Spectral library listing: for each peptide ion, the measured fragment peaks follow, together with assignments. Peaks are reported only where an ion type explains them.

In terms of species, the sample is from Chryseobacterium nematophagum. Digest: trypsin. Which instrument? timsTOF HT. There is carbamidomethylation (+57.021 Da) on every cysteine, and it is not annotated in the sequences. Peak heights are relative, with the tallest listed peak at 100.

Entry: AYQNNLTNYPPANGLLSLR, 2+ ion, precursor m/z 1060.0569
363.1682, 4 b3+
375.2356, 6 y3+
477.2095, 5 b4+
488.3257, 4 y4+
591.2516, 11 b5+
658.4233, 12 y6+
704.3342, 12 b6+
772.4656, 8 y7+
787.3825, 4 b7-H2O+
805.3914, 5 b7+
901.4138, 6 b8-H2O+
902.3868, 5 b8-NH3+
919.4333, 5 b8+
934.4977, 4 y17-NH3++
940.5658, 8 y9+
1019.5990, 4 y10-H2O+
1037.6105, 100 y10+
1064.4822, 12 b9-H2O+
1065.4753, 17 b9-NH3+
1082.4890, 43 b9+
1200.6815, 6 y11+
1201.6798, 9 y11+ iso1
1314.7266, 4 y12+
1415.7560, 8 y13+
1884.9850, 8 y17+
Est. probability: 99%

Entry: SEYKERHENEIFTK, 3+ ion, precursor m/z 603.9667
578.7949, 1 y9-NH3++
598.2927, 10 parent-NH3+++
642.7886, 2 b10-H2O++
793.3857, 2 b6+
1302.5680, 10 b10+
1430.7393, 8 y11+
1534.7253, 3 a12+
1545.7065, 2 b12-NH3+
1562.7245, 6 b12+
1593.8046, 16 y12+
1722.8495, 4 y13+
1809.8762, 100 parent+
Est. probability: 99%